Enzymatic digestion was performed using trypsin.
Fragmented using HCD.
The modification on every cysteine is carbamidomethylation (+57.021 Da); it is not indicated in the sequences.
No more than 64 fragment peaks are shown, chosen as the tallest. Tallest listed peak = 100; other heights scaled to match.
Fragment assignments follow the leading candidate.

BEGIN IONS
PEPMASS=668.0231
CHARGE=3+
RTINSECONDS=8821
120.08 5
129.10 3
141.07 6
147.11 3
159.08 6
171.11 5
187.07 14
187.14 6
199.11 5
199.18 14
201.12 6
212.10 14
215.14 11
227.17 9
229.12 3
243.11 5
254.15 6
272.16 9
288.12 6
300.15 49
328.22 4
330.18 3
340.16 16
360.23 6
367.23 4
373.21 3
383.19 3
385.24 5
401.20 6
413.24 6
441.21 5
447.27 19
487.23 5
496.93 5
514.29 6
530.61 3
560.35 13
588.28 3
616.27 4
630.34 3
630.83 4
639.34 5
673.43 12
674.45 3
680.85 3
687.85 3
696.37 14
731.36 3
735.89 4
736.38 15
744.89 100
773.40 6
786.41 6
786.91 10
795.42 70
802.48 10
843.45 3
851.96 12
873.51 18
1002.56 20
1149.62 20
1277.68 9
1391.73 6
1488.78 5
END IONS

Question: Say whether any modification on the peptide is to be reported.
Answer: No, none to report.

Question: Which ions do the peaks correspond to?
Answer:
y1: 147.11
y3: 360.23
y4: 447.27
y5: 560.35
y6: 673.43
y7: 802.48
y8: 873.51
y9: 1002.56
y10: 1149.62
y11: 1277.68
y11(2+): 639.34
y12: 1391.73
y12(2+): 696.37
y13: 1488.78
y13(2+): 744.89
y14(2+): 795.42
y15(2+): 851.96
b2: 187.07
b3: 300.15
b4: 413.24
b5: 514.29
y1-H2O: 129.10
y11-H2O(2+): 630.34
y11-NH3(2+): 630.83
y12-NH3(2+): 687.85
y13-H2O(2+): 735.89
y13-NH3(2+): 736.38
y14-H2O(2+): 786.41
y14-NH3(2+): 786.91
y15-NH3(2+): 843.45
a2: 159.08
a3: 272.16
a4: 385.24
int(TP-CO): 171.11
int(IT-CO): 187.14
int(TP): 199.11
int(II-CO): 199.18
int(LS): 201.12
int(PN): 212.10
int(IT): 215.14
int(II): 227.17
int(DI): 229.12
int(NQ): 243.11
int(IIT): 328.22
int(PNQ): 340.16
int(TPNQ): 441.21
int(PNQF): 487.23
int(PNQFE): 616.27
immonium F: 120.08

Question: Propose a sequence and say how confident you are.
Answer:
#1 ADIITPNQFEAELLSGRK | firm, 99%

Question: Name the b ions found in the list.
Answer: b2, b3, b4 and b5.

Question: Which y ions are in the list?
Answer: y1, y3, y4, y5, y6, y7, y8, y9, y10, y11, y12, y13, y14 and y15.